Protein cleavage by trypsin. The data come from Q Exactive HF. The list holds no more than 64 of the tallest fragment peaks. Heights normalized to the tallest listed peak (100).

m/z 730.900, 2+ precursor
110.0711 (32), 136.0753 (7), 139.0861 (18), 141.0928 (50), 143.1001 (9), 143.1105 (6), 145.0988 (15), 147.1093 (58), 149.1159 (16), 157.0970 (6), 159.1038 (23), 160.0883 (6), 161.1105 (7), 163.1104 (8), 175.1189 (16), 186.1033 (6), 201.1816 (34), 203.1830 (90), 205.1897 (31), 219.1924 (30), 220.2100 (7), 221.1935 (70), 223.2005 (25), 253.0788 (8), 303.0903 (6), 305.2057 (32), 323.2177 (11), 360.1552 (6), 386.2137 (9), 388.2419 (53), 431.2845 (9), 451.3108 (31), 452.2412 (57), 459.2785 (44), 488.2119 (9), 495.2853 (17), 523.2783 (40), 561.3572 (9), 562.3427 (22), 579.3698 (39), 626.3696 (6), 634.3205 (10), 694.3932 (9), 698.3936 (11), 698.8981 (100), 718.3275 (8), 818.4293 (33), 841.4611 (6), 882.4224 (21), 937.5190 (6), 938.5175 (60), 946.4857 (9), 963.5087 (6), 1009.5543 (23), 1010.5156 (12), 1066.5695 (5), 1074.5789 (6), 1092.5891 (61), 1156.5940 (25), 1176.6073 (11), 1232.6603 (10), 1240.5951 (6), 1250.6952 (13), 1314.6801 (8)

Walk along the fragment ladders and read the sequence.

The precursor at m/z 730.900, charge 2+, has a neutral mass of 1459.785 Da.

With water plus a proton (19.018) as the starting point, the y ladder from the C-terminus reads:
y1 451.3108: +432.2930 = K(+304.21)
y2 579.3698: +128.0590 = Q
y3 694.3932: +115.0234 = D
y4 841.4611: +147.0679 = F
y5 938.5175: +97.0564 = P
y6 1009.5543: +71.0368 = A
Remainder from the last y ion to MH+: 451.24 = M(+15.99) with the terminal +304.21

From a start of one proton (1.007), the b ions read from the N-terminal end:
b1 452.2412: +451.2339 = M(+15.99) with the terminal +304.21
b2 523.2783: +71.0371 = A
b? 882.4224: +359.1441 = a gap (residues unknown)
How far from the last b ion to MH+ minus water? 560.36 = perhaps K(+304.21) + Q (order unknown)

This spectrum was matched to [iTRAQ8plex]-M[Oxidation]APFDQK[iTRAQ8plex], which has a computed mass of 1459.795 Da.

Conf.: near certain, 99%
Fragment ions: 451.31 (y1) | 579.37 (y2) | 694.39 (y3) | 841.46 (y4) | 938.52 (y5) | 1009.55 (y6) | 452.24 (b1) | 523.28 (b2) | 882.42 (b5) | 561.36 (y2-H2O) | 562.34 (y2-NH3) | 459.28 (b2-CH4SO) | 818.43 (b5-CH4SO) | 946.49 (b6-CH4SO) | 495.29 (a2) | 698.90 (precursor-CH4SO^2)